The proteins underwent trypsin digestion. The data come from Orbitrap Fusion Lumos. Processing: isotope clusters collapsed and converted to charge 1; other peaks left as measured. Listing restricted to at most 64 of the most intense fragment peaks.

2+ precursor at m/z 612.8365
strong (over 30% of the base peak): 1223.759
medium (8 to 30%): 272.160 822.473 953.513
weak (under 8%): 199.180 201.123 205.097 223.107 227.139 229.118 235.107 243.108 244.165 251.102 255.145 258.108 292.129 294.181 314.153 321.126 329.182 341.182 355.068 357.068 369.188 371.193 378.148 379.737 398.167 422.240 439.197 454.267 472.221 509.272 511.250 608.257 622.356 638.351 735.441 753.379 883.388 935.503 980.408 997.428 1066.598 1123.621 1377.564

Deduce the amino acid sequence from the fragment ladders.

Converting the precursor at m/z 612.8365 (2+) to neutral mass gives 1223.658 Da.

y ladder (C-terminus first), start = water + proton (19.018):
y2 294.181: +275.163 = a gap consistent with F + K
y3 422.240: +128.059 = Q
y4 509.272: +87.032 = S
y5 622.356: +113.084 = L/I
y6 735.441: +113.085 = L/I
y7 822.473: +87.032 = S
y8 953.513: +131.040 = M
y9 1066.598: +113.085 = L/I
y10 1123.621: +57.023 = G
Remainder from the last y ion to MH+: 101.04 = T

What the steps support is TGLMSLLSQ<275.163>; they leave the rest open. Leu and Ile weigh the same, so both are written L.

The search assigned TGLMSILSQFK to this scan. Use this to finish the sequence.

- FK: calculated 275.163, observed 275.163
The peptide's calculated mass is 1223.658 Da.

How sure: 0.99
Ions assigned: 822.473 y7, 953.513 y8, 272.160 b3, 622.356 y5, 735.441 y6, 509.272 y4, 294.181 y2, 244.165 a3, 422.240 y3, 935.503 y8-H2O, 1066.598 y9, 1123.621 y10, 329.182 int. LSQ, 472.221 b5-H2O